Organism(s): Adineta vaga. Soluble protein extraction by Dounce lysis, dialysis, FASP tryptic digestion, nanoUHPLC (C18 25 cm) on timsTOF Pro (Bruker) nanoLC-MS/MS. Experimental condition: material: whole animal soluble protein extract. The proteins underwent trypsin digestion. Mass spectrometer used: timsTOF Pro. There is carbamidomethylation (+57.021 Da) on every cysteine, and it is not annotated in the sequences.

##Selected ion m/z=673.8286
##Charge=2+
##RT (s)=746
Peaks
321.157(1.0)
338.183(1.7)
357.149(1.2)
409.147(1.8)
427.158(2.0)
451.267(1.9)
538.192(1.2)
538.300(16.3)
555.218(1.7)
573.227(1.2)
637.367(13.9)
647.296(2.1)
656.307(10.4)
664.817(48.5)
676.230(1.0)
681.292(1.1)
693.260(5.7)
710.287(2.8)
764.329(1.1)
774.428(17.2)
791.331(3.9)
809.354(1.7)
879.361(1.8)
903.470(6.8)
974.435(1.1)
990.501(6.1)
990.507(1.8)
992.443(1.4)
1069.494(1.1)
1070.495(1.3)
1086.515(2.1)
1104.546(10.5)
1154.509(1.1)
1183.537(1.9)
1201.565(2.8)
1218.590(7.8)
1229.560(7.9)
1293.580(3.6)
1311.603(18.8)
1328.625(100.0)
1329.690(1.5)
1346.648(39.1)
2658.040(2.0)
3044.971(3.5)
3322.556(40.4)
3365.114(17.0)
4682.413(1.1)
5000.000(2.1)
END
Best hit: QNNSEHVSLYR, probability 99%
Modifications: none
Mass error: +3.8 ppm
Observed mass: 1345.643 Da
Stretches of unproven order: Y10-R11
Marked peaks: 338.18 (y2); 451.27 (y3); 538.30 (y4); 637.37 (y5); 774.43 (y6); 903.47 (y7); 990.50 (y8); 1104.55 (y9); 1218.59 (y10); 357.15 (b3); 573.23 (b5); 710.29 (b6); 809.35 (b7); 321.16 (y2-NH3); 1201.57 (y10-NH3); 427.16 (b4-NH3); 555.22 (b5-H2O); 693.26 (b6-NH3); 879.36 (b8-NH3); 992.44 (b9-NH3); 664.82 (precursor-H2O++); 1346.65 (precursor)